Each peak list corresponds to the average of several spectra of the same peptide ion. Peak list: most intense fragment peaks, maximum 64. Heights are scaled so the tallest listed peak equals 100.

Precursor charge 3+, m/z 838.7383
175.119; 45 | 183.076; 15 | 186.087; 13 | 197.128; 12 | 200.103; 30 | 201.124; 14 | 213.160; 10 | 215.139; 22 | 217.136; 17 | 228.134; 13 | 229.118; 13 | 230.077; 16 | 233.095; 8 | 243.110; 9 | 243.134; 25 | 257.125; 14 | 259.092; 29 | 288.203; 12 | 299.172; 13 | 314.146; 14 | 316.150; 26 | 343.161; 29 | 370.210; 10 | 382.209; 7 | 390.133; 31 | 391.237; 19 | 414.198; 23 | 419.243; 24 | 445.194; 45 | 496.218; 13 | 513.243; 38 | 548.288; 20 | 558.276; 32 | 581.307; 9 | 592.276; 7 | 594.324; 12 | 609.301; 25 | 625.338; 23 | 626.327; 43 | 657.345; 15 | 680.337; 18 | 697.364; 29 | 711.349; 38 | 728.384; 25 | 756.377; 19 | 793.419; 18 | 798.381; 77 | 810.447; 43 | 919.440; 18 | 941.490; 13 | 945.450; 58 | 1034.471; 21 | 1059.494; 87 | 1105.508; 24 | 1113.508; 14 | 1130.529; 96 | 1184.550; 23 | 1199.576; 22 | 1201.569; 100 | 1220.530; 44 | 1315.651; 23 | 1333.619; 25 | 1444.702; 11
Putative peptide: AQQNAIALMEEIAAN[Deamidated]FSYEMIR
Certainty: 95%
Mods: deamidation on N15
Molecular formula: C109H172N28O36S2
Calculated monoisotopic mass: 2513.1930 Da
Backbone bonds with an ion: 14 of 21
Order not fixed by the main ion series: A1-Q2, Q3-A5, I12-N15
Peak assignments: 798.381 y6, 945.450 y7, 175.119 y1, 626.327 b6, 810.447 b8, 513.243 b5, 711.349 y5, 390.133 int MEE, 200.103 b2, 697.364 b7, 609.301 b6-NH3, 419.243 y3, 1184.550 y10-H2O, 1315.651 y11, 1199.576 b11, 548.288 y4, 793.419 b8-NH3, 680.337 b7-NH3, 183.076 b2-NH3, 1113.508 y9-H2O, 314.146 int QNA, 941.490 b9, 496.218 b5-NH3, 299.172 int NAI, 288.203 y2, 370.210 int NAIA

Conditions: The sample derives from Escherichia coli. Ions fragmented via HCD.